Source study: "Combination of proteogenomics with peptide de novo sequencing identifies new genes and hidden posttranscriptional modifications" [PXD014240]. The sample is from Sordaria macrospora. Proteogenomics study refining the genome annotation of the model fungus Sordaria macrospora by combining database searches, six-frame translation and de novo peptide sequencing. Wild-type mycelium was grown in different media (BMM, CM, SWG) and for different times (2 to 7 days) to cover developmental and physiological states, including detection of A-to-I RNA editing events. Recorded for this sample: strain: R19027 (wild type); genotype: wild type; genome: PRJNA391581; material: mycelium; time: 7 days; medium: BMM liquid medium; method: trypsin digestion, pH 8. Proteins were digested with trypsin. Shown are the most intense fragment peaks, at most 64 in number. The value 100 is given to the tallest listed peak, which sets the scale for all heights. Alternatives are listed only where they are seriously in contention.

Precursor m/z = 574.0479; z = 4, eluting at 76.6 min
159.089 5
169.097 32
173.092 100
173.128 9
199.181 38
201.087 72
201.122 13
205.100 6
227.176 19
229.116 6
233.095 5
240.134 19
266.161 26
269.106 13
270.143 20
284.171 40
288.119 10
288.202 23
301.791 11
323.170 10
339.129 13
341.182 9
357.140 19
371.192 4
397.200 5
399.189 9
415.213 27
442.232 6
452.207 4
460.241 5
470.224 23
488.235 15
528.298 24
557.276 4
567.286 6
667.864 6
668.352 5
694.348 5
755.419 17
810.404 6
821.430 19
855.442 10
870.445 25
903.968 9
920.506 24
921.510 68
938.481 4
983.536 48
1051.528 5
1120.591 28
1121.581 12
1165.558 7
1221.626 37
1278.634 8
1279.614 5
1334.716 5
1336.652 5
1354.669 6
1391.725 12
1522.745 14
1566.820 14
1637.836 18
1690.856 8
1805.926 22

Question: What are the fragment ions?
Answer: y2 284.17; y3 415.21; y4 528.30; y6 755.42; y7 870.45; y8 983.54; y9 1120.59; y10 1221.63; y11 1334.72; y11(2+) 667.86; y13 1566.82; y14 1637.84; y16 1805.93; b2 201.09; b3 288.12; b5 488.24; y2-H2O 266.16; y3-H2O 397.20; y15-H2O 1690.86; b4-H2O 357.14; b5-H2O 470.22; b6-H2O 567.29; b9-H2O 810.40; a2 173.09; a5 460.24; internal PA 169.10; internal SI-CO 173.13; internal II-CO 199.18; internal SI 201.12; internal TM-CO 205.10; internal II 227.18; internal LD 229.12; internal TM 233.10; internal PAA 240.13; internal MH 269.11; internal PAAT 341.18

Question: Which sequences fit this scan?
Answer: AESSIPAATMLTHLDNIIMHK
Confidence: 99%
Not ruled out: none found